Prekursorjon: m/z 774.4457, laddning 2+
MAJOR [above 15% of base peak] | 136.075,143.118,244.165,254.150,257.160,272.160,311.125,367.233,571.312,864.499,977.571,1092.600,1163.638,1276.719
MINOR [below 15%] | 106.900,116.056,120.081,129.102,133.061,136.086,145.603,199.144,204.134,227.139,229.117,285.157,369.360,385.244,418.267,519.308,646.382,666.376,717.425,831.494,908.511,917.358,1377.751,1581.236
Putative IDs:
1. [+57.0215]-ITLADIFAASILSR | 0.75
Assigned peaks: immonium F (120.081) | a1 (143.118) | DI internal (229.117) | a2 (244.165) | b2-H2O (254.150) | b2 (272.160) | b3-H2O (367.233) | b3 (385.244) | b5 (571.312) | y6 (646.382) | b6-H2O (666.376) | y7 (717.425) | y8 (864.499) | y9 (977.571) | y10 (1092.600) | y11 (1163.638) | y12 (1276.719) | y13 (1377.751)

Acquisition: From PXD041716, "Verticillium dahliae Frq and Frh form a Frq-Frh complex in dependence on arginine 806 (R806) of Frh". Organism(s): Verticillium dahliae JR2. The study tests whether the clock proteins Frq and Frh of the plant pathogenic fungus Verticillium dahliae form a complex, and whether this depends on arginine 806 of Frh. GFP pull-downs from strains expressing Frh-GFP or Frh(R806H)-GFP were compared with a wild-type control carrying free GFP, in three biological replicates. Recorded for this sample: strain: JR2; material: mycelium; medium: simulated xylem medium; time: 2 days; extract: GFP pull-down eluate. The protease used was trypsin. Mass spectrometer: Q Exactive HF. Charge deconvolution was applied to those fragments whose charge was readable.